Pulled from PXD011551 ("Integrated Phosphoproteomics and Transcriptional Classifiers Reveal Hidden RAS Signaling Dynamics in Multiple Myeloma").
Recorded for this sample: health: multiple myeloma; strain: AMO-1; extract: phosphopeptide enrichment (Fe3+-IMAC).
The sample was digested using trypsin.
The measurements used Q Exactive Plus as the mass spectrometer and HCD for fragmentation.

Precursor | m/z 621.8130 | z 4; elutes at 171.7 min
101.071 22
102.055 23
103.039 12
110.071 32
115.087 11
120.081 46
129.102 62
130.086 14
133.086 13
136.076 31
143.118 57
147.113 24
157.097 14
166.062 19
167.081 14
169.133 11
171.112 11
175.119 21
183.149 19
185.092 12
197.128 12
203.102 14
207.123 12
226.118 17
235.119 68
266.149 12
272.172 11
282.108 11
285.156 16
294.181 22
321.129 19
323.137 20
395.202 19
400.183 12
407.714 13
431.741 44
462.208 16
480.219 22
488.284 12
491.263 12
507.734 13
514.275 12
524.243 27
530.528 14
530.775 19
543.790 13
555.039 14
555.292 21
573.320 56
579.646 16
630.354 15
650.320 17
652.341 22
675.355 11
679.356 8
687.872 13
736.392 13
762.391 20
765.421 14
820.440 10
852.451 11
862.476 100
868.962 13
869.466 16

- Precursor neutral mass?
  Result 2483.223 Da; calc: (m/z − 1.00728) × 4.

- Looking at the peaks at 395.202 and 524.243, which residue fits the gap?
  The gap equals 129.041 and corresponds to glutamate (E), which has a residue mass of 129.043.

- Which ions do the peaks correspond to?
  175.119 -> y(1) +R, 395.202 -> y(3) +YG, 524.243 -> y(4) +E, 652.341 -> y(5) +K, 765.421 -> y(6) +L, 862.476 -> y(7) +P, 431.741 -> y(7)++, 488.284 -> y(8)++ +I, 630.354 -> y(11)++ +GVQ, 687.872 -> y(12)++ +D, 736.392 -> y(13)++ +P, 491.263 -> y(13)+++, 171.112 -> b(2) +GI, 650.320 -> b(7), 679.356 -> y(12)-NH3++, 820.440 -> y(15)-H3PO4++, 868.962 -> y(16)-H3PO4++, 143.118 -> a(2), 285.156 -> GVQ internal, 400.183 -> DGVQ internal, 480.219 -> PHSAS internal, 101.071 -> imm(Q), 102.055 -> imm(E), 110.071 -> imm(H), 136.076 -> imm(Y), 869.466 -> y(16)-H3PO4++ iso1

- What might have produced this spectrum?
  GIPHSASPVS(ph)PDGVQIPLKEYGR [98%]

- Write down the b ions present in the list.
  b2 and b7.

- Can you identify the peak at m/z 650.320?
  You are looking at b(7) at m/z 650.320, which corresponds to the first 7 residues (GIPHSAS), charge 1+.

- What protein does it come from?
  Inactive rhomboid protein 2 (RHBDF2, Q6PJF5), residues 319 to 341.

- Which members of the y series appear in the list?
  y1, y3, y4, y5, y6, y7, y8, y11, y12 and y13.